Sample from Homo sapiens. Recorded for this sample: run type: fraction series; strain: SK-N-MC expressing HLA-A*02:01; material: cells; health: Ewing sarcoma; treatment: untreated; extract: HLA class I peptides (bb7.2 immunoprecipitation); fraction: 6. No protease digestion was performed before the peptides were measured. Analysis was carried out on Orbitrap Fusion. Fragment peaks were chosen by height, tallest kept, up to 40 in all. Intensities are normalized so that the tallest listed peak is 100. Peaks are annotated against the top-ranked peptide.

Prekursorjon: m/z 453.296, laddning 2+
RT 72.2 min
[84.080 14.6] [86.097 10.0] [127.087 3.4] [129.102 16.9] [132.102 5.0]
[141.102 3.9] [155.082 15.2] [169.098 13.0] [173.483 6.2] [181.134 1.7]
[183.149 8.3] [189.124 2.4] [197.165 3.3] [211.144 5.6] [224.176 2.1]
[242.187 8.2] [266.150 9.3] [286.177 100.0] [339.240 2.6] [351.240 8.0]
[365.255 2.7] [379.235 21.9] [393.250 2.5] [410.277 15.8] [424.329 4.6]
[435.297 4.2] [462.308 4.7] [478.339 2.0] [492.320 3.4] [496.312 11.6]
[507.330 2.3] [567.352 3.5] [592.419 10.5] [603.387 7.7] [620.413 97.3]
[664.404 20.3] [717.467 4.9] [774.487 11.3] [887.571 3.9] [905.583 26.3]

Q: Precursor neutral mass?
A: 904.577 Da, the result of (m/z minus 1.00728) times 2.

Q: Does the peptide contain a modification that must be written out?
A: None.

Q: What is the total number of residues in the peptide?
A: The peptide has 9 residues.

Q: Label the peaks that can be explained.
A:
| m/z | ion |
|---|---|
| 84.080 | Imm-K-NH3 |
| 86.097 | Imm-L/I |
| 127.087 | internal PG-CO |
| 132.102 | y1 |
| 141.102 | internal PA-CO |
| 155.082 | internal PG |
| 169.098 | internal PA |
| 183.149 | internal LP-CO |
| 189.124 | y2 |
| 211.144 | internal LP |
| 224.176 | b2-H2O |
| 242.187 | b2 |
| 266.150 | internal PAP |
| 286.177 | y3 |
| 339.240 | b3 |
| 379.235 | b8-NH3++ |
| 393.250 | b4-NH3 |
| 410.277 | b4 |
| 496.312 | y5 |
| 507.330 | b5 |
| 567.352 | y6 |
| 592.419 | a6 |
| 603.387 | b6-NH3 |
| 620.413 | b6 |
| 664.404 | y7 |
| 717.467 | b7 |
| 774.487 | b8 |
| 905.583 | prec |

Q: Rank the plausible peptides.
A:
1) KLPAPLPGL | firm

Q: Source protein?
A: Nuclear pore complex protein Nup93 (NUP93, Q8N1F7), residues 300 to 308.

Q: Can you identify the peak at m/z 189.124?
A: m/z 189.124 represents y2, namely the last 2 residues (GL), charge 1+.

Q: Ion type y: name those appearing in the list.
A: y1, y2, y3, y5, y6 and y7.

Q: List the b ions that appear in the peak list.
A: b2, b3, b4, b5, b6, b7 and b8.